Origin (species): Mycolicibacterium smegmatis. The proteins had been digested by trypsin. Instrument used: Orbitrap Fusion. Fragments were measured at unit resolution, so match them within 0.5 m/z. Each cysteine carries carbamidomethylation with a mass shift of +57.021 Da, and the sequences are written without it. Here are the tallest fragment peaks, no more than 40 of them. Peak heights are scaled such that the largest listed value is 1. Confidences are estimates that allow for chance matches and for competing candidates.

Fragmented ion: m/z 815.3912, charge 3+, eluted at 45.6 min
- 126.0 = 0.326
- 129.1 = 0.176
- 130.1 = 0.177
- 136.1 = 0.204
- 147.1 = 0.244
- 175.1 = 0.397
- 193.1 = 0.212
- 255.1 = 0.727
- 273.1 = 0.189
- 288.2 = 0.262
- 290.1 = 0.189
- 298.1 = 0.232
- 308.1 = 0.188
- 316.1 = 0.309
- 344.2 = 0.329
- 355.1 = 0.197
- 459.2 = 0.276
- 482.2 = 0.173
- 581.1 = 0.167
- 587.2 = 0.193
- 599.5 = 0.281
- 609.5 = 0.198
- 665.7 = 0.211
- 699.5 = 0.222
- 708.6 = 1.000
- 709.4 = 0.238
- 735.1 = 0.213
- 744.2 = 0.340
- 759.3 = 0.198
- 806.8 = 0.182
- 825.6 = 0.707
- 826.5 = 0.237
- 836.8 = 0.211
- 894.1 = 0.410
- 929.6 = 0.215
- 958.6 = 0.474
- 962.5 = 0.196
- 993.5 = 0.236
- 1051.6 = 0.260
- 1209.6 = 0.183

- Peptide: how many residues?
  24 residues long.

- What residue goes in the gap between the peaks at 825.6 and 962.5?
  Gap of 136.9 observed, consistent with residue mass 137.1 for histidine (H).

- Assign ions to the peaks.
  708.6	y13(2+)
255.1	b2-H2O
825.6	y7
894.1	y17(2+)
175.1	y1
744.2	y14(2+)
344.2	b3
316.1	a3
459.2	b4
826.5	y7 13C
993.5	y20(2+)
699.5	y13-H2O(2+)
929.6	y18(2+)
735.1	y14-H2O(2+)
836.8	y16(2+)
609.5	y11(2+)
962.5	y8
587.2	b6
273.1	b2
482.2	y4 or y8(2+)
581.1	y10(2+)

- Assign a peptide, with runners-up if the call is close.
  (ac)-TEADAGADGQAPTGPTHPFVVAHR - confident

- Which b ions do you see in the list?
  b2, b3, b4 and b6.

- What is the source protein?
  Glycerophosphoryl diester phosphodiesterase (glpQ1, I7GFR9), residues 2 to 25.

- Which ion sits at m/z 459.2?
  Ion b4 is the peak at m/z 459.2: the first 4 residues (TEAD), charge 1+.

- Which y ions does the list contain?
  y1, y7, y8, y10, y11, y13, y14, y16, y17, y18 and y20.